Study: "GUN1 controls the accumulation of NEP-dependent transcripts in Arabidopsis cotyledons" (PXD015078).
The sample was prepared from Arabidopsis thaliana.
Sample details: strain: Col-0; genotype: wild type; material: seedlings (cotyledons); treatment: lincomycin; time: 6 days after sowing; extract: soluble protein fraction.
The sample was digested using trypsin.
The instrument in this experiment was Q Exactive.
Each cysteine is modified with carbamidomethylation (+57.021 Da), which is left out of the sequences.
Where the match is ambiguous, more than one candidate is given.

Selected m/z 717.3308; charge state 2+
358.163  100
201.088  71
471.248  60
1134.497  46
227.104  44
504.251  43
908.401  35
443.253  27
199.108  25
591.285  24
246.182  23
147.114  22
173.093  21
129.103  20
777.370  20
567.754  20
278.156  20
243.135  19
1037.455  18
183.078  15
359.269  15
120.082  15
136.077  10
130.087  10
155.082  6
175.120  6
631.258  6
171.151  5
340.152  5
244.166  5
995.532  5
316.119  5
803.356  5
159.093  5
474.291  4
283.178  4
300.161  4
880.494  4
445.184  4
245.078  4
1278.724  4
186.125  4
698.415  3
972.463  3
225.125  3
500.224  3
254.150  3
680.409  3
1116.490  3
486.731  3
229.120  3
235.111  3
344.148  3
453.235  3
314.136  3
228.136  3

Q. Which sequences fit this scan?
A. EAVPEMWSPEMK (prob. 99%)

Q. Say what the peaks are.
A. y(1)-H2O at 129.103, y(1)-NH3 at 130.087, y(1) at 147.114, imm W at 159.093, a(2) at 173.093, b(2)-H2O at 183.078, internal-PE-CO at 199.108, b(2) at 201.088, internal-PE at 227.104, y(2) at 278.156, b(3) at 300.161, internal-SPE at 314.136, y(4) at 504.251, y(9)++ at 567.754, y(5) at 591.285, internal-PEMWS at 631.258, y(6) at 777.370, y(7) at 908.401, y(8) at 1037.455, y(9)-H2O at 1116.490, y(9) at 1134.497